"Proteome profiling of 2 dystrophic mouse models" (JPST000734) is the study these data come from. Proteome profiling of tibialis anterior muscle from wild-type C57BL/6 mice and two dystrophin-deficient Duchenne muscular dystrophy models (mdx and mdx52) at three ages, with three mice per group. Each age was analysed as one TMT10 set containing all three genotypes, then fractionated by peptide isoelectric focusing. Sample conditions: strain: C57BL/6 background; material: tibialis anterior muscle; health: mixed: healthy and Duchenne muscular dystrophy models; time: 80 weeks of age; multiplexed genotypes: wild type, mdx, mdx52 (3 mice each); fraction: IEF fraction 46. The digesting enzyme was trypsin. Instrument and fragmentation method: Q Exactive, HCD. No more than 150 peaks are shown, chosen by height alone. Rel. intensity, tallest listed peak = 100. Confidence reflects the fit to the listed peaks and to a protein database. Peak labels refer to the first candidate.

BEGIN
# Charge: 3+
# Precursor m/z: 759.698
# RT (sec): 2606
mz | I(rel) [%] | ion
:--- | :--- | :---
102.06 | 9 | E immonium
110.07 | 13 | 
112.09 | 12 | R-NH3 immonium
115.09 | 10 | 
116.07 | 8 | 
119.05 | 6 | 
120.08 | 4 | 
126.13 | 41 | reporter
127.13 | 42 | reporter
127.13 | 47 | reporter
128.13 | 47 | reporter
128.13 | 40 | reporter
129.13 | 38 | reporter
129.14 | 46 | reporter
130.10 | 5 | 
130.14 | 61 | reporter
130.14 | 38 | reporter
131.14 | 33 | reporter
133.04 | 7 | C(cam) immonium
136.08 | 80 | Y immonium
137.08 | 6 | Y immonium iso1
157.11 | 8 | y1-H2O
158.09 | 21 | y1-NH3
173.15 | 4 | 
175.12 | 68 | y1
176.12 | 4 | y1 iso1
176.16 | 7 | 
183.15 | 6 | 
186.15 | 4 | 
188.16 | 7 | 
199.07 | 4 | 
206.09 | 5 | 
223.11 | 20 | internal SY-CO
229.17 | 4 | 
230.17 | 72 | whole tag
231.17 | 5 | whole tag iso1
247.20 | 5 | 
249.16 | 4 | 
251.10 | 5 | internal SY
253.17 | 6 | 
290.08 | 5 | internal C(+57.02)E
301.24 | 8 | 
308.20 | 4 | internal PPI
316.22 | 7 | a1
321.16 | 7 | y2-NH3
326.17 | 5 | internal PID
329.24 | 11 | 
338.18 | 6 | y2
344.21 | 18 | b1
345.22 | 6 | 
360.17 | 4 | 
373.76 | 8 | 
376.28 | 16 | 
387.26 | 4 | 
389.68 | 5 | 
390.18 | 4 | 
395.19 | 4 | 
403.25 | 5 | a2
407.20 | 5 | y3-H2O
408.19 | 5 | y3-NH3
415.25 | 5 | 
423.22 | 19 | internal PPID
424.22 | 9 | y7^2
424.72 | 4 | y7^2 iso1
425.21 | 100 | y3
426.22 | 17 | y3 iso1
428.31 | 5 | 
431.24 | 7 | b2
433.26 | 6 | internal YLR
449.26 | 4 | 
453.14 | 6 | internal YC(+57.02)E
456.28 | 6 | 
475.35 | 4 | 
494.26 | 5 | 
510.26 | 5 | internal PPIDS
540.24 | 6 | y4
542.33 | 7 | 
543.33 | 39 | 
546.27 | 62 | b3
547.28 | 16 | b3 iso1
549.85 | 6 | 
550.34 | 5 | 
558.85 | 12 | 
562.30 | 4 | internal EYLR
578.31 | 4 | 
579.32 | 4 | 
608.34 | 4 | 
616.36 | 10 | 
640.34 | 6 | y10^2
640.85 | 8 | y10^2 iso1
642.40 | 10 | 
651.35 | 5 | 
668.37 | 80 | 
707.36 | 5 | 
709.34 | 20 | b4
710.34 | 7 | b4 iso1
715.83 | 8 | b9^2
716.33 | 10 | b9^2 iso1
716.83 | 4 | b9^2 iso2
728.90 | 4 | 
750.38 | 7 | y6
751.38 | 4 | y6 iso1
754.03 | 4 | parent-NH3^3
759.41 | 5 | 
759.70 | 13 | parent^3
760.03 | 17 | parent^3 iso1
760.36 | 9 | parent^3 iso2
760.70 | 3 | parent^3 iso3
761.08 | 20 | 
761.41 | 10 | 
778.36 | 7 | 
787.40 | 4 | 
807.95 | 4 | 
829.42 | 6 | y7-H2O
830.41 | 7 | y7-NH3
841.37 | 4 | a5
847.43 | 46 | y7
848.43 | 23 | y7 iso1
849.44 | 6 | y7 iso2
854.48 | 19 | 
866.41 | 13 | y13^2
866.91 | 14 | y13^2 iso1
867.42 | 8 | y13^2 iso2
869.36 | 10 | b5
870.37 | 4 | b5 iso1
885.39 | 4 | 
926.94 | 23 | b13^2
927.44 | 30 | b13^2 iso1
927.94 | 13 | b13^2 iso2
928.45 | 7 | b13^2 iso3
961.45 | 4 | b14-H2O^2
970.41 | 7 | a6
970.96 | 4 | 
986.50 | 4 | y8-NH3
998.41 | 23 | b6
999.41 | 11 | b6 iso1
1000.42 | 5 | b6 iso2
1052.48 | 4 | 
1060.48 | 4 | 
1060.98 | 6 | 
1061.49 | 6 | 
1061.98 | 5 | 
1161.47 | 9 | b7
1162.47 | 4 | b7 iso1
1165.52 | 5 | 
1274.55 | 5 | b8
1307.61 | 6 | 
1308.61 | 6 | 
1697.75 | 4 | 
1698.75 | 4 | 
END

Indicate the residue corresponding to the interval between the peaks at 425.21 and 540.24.
The spacing comes out at 115.03. That corresponds to aspartate (D), residue mass 115.03.

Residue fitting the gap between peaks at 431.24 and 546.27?
The separation is 115.03, consistent with aspartate (D) at residue mass 115.03.

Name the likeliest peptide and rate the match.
{"(+229.16)-NSDYC(+57.02)EYLRPPIDSYR": "firm, 99%"}

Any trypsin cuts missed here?
Missed sites: 0.

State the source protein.
Patatin-like phospholipase domain-containing protein 7 (Pnpla7, A2AJ88), residues 1186 to 1201.

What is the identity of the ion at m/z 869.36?
Identity of m/z 869.36: b5 - the first 5 residues (NSDYC), charge 1+.